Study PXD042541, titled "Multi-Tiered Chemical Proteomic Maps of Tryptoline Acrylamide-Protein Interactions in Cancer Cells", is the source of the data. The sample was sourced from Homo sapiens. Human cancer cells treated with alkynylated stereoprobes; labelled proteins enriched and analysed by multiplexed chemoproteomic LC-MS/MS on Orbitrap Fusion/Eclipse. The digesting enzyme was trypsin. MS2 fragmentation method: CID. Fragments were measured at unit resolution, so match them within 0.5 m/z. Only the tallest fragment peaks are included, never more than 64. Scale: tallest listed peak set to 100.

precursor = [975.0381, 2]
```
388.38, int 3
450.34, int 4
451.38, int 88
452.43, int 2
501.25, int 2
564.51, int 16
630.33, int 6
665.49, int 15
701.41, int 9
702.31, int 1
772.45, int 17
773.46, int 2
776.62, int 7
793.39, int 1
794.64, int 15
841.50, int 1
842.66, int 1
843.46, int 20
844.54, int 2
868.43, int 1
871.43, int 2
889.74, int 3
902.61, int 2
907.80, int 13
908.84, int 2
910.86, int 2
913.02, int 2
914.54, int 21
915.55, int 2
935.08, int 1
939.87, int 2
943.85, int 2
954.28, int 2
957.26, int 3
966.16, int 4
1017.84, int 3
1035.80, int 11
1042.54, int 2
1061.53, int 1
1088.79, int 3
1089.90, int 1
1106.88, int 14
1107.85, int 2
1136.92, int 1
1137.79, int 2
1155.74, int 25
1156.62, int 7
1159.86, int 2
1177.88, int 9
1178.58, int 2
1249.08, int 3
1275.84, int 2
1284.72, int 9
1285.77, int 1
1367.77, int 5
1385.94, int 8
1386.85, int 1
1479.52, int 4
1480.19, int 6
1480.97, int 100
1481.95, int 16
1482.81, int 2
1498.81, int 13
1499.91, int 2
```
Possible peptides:
#1 [Acetyl]-MEVVEAAAAQLETLK[TMTpro] | 0.99
Modified residues: acetylation on the N-terminus and a TMTpro tag on K15 | Chemical formula: C79[13C]7H146N18[15N]2O28S | Monoisotopic mass: 1948.0512 Da | Mass error: +5.4 ppm | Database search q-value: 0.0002 | Neutral mass: 1948.062 Da
Marked peaks: y1+ = 451.38 | y1+ 13C = 452.43 | b4+ = 501.25 | y2+ = 564.51 | b5+ = 630.33 | y3+ = 665.49 | b6+ = 701.41 | b6+ 13C = 702.31 | b7+ = 772.45 | b7+ 13C = 773.46 | y4-H2O+ = 776.62 | y4+ = 794.64 | b8+ = 843.46 | b8+ 13C = 844.54 | y5-H2O+ = 889.74 | y5+ = 907.80 | y5+ 13C = 908.84 | b9+ = 914.54 | b9+ 13C = 915.55 | precursor-H2O++ = 966.16 | y6-H2O+ = 1017.84 | y6+ = 1035.80 | b10+ = 1042.54 | y7-H2O+ = 1088.79 | y7-H2O+ 13C = 1089.90 | y7+ = 1106.88 | y7+ 13C = 1107.85 | b11-H2O+ = 1137.79 | b11+ = 1155.74 | b11+ 13C = 1156.62 | y8+ = 1177.88 | b12+ = 1284.72 | b12+ 13C = 1285.77 | b13-H2O+ = 1367.77 | b13+ = 1385.94 | b13+ 13C = 1386.85 | b14-H2O+ = 1480.97 | b14-H2O+ 13C = 1481.95 | b14+ = 1498.81 | b14+ 13C = 1499.91